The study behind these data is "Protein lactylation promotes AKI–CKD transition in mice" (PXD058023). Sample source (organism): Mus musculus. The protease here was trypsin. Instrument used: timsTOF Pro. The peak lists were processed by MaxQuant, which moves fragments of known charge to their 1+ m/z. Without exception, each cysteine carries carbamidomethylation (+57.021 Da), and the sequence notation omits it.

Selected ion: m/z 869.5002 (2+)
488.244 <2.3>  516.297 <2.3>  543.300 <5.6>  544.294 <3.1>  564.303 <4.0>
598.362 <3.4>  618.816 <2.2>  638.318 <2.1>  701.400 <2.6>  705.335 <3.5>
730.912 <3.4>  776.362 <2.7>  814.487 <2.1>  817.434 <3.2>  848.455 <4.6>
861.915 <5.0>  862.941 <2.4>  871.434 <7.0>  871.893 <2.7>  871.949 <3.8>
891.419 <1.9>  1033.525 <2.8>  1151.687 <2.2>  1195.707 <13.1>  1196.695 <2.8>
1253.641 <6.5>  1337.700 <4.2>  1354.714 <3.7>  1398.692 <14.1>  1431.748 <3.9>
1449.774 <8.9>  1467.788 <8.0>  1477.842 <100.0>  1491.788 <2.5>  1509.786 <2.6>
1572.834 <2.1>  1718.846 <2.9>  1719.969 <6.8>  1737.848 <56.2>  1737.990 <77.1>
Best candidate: not identified
Observed mass: 1736.986 Da